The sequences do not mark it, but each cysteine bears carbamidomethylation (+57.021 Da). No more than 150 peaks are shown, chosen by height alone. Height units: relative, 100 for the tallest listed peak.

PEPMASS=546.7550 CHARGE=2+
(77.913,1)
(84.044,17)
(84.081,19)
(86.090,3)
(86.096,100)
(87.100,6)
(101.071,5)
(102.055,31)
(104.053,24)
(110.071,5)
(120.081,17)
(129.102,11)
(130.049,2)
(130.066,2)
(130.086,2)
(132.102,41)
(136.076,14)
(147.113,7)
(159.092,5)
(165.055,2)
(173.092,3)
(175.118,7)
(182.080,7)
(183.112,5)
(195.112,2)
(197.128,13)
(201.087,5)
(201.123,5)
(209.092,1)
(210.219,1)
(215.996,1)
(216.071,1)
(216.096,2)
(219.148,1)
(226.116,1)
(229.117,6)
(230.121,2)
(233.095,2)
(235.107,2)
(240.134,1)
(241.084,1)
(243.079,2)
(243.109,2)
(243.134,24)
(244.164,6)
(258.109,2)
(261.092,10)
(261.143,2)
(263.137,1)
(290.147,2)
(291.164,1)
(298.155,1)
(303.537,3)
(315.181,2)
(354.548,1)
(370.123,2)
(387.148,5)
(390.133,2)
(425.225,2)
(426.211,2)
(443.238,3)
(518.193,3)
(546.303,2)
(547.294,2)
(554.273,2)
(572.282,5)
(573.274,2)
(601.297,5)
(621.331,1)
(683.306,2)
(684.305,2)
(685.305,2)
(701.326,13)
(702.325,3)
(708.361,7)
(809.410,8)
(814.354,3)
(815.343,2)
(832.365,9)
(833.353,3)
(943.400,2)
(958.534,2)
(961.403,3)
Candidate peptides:
1. KWQEEMEL (prob. 99%)
Mods: none | Molecular formula: C48H73N11O16S | Calculated mass: 1091.4957 Da | Matched intensity: 63% | Backbone bonds with an ion: 6 of 7 | From protein: Apolipoprotein A-I (APOA1, P02647) | Organism: Homo sapiens | Stretches of unproven order: K1-W2
Peak assignments:
84.04 imm E-H2O
84.08 imm K-NH3
86.10 imm L/I
87.10 imm L/I isotope
101.07 imm Q
102.06 imm E
104.05 imm M
132.10 y1+
159.09 imm W
243.13 y2-H2O+
258.11 QE internal
261.14 y2+
298.16 b2-NH3+
315.18 b2+
387.15 QEE internal
390.13 EEM internal
425.23 b3-H2O+
426.21 b3-NH3+
443.24 b3+
518.19 QEEM internal
554.27 b4-H2O+
572.28 b4+
683.31 b5-H2O+
684.31 b5-NH3+
701.33 b5+
702.33 b5+ isotope
814.35 b6-H2O+
815.34 b6-NH3+
832.37 b6+
943.40 b7-H2O+
961.40 b7+

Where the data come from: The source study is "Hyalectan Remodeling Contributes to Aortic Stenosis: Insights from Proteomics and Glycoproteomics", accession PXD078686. The analysed material came from Homo sapiens. The sample: material: aortic valve leaflet; extract: 4 M guanidine hydrochloride extract (core matrisome), deglycosylated. For digestion, trypsin was used. Spectra were recorded on Q Exactive HF using HCD fragmentation.